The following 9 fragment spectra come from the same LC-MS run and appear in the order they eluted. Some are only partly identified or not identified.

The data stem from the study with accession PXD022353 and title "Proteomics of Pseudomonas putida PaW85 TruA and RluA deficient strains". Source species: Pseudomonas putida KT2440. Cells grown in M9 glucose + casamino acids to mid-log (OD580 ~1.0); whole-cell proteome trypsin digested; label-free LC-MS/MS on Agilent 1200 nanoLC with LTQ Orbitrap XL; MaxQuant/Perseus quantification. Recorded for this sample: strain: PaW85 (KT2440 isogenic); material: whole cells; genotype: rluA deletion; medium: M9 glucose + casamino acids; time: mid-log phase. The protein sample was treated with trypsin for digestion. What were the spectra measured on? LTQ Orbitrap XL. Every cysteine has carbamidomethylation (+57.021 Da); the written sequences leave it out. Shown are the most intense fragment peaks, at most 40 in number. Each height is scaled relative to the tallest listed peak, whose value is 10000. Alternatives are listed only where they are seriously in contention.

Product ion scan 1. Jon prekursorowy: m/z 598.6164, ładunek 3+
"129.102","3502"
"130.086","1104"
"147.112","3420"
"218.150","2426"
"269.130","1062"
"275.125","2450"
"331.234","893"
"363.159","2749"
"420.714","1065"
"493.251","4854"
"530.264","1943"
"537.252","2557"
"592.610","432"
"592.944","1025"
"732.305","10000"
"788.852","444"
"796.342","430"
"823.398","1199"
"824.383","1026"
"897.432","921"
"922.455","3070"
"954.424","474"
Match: RGHADMGATGHEQDIAK (confidence 99%)
Calculated monoisotopic mass: 1792.8275 Da
Bonds covered: 8 of 16
Observed mass: 1792.827 Da
Order taken from the database: R1-D5, M6-G7, H11-D14
Identified fragments:
mz,ion
129.10,y1-H2O
130.09,y1-NH3
147.11,y1
218.15,y2
269.13,b5 2+
331.23,y3
363.16,b7 2+
420.71,y7 2+
537.25,b5
592.61,p-H2O 3+
592.94,p-NH3 3+
732.31,b14 2+
788.85,b15 2+
796.34,b8
823.40,y7-NH3
897.43,y8
954.42,b10

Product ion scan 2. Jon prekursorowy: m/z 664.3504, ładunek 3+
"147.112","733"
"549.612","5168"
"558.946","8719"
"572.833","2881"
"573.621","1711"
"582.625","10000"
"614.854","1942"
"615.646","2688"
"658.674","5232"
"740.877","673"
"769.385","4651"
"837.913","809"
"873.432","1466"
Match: RGLPFRDCHEIVGHAVK (confidence 90%)
Calculated monoisotopic mass: 1990.0319 Da
Bonds covered: 5 of 16
Observed mass: 1990.029 Da
Order taken from the database: R1-V12
Identified fragments:
mz,ion
147.11,y1
658.67,p-NH3 3+
740.88,b12 2+
769.39,b13 2+
837.91,b14 2+
873.43,b15 2+

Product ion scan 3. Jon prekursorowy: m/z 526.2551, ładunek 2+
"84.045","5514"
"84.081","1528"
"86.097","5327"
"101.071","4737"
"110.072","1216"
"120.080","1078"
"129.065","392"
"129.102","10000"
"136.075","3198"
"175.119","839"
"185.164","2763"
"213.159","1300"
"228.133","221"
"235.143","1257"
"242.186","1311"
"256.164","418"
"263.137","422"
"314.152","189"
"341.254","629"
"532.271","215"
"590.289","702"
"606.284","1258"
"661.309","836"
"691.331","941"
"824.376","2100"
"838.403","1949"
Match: AGVYEELDR (confidence 99%)
Calculated monoisotopic mass: 1050.4982 Da
Bonds covered: 5 of 8
Observed mass: 1050.496 Da
Order taken from the database: A1-G2, E6-D8
Identified fragments:
mz,ion
84.05,E-H2O immonium
86.10,L/I immonium
101.07,a2
129.07,b2
136.08,Y immonium
175.12,y1
228.13,b3
532.27,y4
661.31,y5
824.38,y6

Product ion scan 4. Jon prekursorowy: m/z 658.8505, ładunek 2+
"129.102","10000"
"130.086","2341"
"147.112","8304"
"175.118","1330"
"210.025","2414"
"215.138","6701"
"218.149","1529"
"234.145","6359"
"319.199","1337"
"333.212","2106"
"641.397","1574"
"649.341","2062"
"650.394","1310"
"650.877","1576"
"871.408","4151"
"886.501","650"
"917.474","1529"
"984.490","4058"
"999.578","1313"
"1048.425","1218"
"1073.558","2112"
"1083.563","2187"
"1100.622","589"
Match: GQRDEWVIVSK (confidence 90%)
Calculated monoisotopic mass: 1315.6884 Da
Bonds covered: 4 of 10
Observed mass: 1315.686 Da
Order taken from the database: G1-V7
Identified fragments:
mz,ion
129.10,y1-H2O
130.09,y1-NH3
147.11,y1
234.15,y2
333.21,y3
871.41,b7
984.49,b8
1083.56,b9

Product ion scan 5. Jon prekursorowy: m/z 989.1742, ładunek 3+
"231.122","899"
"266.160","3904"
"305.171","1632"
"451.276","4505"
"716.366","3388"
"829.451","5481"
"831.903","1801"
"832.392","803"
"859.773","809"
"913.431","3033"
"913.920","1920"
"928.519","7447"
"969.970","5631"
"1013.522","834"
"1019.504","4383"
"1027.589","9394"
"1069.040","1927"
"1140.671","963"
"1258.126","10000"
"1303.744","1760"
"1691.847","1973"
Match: GKHKPEYTPHVDTGDYIVVINAEQVR (confidence 90%)
Calculated monoisotopic mass: 2964.5094 Da
Bonds covered: 8 of 25
Observed mass: 2964.501 Da
Order taken from the database: G1-K4, P5-V11, D12-D15, N21-R26
Identified fragments:
mz,ion
266.16,KH internal
305.17,b3-H2O
451.28,b4
716.37,y6
829.45,y7
831.90,b15 2+
913.43,b16 2+
928.52,y8
969.97,b17 2+
1019.50,b18 2+
1027.59,y9
1069.04,b19 2+
1140.67,y10
1258.13,y22 2+
1303.74,y11
1691.85,y15

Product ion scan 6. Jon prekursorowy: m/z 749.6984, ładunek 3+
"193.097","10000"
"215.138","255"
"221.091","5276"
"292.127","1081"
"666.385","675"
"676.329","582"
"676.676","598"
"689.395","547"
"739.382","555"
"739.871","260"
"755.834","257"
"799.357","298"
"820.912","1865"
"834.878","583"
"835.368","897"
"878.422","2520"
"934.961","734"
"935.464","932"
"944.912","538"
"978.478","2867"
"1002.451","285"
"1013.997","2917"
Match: GYASLDYHFDRYQSANLVK (confidence 90%)
Calculated monoisotopic mass: 2246.0756 Da
Bonds covered: 7 of 18
Observed mass: 2246.073 Da
Order taken from the database: G1-Y2, H8-N16, L17-K19
Identified fragments:
mz,ion
193.10,a2
221.09,b2
292.13,b3
739.38,y12 2+
820.91,y13 2+
878.42,y14 2+
934.96,y15 2+
935.46,y15 2+ 13C
944.91,b16 2+
978.48,y16 2+
1014.00,y17 2+

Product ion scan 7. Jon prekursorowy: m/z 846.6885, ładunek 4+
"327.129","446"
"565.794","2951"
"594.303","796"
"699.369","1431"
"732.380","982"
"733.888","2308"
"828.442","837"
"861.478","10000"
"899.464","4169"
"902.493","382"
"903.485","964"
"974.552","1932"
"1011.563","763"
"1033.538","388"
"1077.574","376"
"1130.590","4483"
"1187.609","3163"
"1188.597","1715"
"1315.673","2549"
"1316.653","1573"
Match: LLQAMVDGAPVQQGGEVYLVGAGPGDPDLLTFR (confidence 60%)
Observed mass: 3382.725 Da
Identified fragments:
mz,ion
327.13,GPGD internal
565.79,y10 2+
594.30,y11 2+
699.37,y14-NH3 2+
828.44,b8
861.48,y7
899.46,b9
1033.54,y9
1077.57,b11-H2O
1130.59,y10
1187.61,y11
1315.67,y13

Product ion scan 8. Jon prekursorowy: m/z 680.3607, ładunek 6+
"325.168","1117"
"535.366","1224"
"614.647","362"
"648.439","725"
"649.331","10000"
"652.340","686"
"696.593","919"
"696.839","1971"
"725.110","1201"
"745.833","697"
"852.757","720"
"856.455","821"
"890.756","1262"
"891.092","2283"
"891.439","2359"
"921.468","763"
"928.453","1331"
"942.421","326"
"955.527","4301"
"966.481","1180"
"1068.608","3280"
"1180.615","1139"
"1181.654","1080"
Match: MTSTPKPLVLIILDGFGHSDIPEHNAIFAANKPVYDR (confidence 90%)
Calculated monoisotopic mass: 4076.1194 Da
Bonds covered: 9 of 36
Observed mass: 4076.121 Da
Order taken from the database: M1-L8, D14-D20, P22-I27, F28-K32, P33-R37
Identified fragments:
mz,ion
325.17,y5 2+
614.65,y16 3+
648.44,PKPLVL internal
649.33,y5
652.34,y17 3+
856.46,b8
890.76,y24 3+
891.09,y24 3+ 13C
921.47,y16 2+
928.45,y25 3+
955.53,b9
1068.61,b10
1180.62,y10

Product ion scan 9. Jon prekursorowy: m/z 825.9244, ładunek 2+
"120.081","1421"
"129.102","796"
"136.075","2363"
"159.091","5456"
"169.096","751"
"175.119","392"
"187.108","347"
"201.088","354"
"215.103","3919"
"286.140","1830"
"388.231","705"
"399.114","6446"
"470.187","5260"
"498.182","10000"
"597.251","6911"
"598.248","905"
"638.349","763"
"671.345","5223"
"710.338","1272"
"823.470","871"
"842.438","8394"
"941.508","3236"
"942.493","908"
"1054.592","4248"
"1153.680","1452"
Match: [Gln->pyro-Glu]-QGDDVVLVGFGTFSVK (confidence 90%)
Calculated monoisotopic mass: 1649.8301 Da
Bonds covered: 6 of 15
Observed mass: 1649.834 Da
Order taken from the database: Q1-D4, G9-F10, G11-K16
Identified fragments:
mz,ion
120.08,F immonium
129.10,y1-H2O
169.10,SV-H2O internal
187.11,SV internal
215.10,DV internal
399.11,b4
470.19,a5
498.18,b5
597.25,b6
638.35,y6
710.34,b7
842.44,y8
941.51,y9
1054.59,y10